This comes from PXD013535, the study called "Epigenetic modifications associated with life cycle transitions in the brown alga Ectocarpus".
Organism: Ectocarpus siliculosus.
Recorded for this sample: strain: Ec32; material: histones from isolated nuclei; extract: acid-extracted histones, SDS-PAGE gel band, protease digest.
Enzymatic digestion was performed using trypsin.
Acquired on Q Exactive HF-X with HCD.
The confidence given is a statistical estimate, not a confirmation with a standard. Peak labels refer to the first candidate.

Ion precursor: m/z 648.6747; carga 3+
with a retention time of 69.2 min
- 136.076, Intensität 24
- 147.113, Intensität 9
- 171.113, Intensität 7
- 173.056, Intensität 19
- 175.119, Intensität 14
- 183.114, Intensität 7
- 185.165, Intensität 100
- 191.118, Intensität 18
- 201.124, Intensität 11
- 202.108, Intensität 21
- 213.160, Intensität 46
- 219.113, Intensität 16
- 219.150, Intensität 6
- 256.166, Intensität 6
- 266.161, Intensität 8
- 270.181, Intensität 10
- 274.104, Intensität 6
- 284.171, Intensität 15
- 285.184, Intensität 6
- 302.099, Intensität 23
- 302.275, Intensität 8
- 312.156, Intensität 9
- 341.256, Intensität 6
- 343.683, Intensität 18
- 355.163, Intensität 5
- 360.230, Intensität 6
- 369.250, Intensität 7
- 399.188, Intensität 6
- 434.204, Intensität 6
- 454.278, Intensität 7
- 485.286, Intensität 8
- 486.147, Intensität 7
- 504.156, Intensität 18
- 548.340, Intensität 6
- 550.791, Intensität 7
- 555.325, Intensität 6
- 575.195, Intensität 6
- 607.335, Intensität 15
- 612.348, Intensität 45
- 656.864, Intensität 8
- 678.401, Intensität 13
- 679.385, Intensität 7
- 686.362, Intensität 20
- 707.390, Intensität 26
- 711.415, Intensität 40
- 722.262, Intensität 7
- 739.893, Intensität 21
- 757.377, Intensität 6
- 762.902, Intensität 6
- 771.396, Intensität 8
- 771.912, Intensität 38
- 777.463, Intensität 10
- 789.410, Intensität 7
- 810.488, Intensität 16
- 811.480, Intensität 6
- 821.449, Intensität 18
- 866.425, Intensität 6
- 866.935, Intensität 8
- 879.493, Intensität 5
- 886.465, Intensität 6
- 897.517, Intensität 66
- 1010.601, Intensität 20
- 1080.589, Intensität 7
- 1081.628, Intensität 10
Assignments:
185.165 a2+
897.517 y9+
213.160 b2+
612.348 y6+
711.415 y7+
302.099 internal DDA
1010.601 y10+
191.118 internal FA-CO
810.488 y8+
219.113 internal FA
284.171 y2+
201.124 internal IS
1081.628 y11+
147.113 y1+
266.161 y2-H2O+
454.278 y4+
171.113 internal GL
183.114 internal IS-H2O
757.377 y15++
866.425 y17++
256.166 internal VVG
360.230 b3+
274.104 internal ASD
555.325 y5+
Likeliest peptide: LVFASDDDAISVVGTGLHK - very high
Modified residues: none
Precursor error: +1.2 ppm
Explained intensity: 52%
Cleavages seen: 13 of 18
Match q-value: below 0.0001
From protein: Plastid lipid-associated protein/fibrillin conserved domain-containing protein (Esi_0297_0004, D7FVN2)
Protein positions: 102-120
Protein's organism: Ectocarpus siliculosus
Order not fixed by the main ion series: L1-V2, S5-D8, G16-L17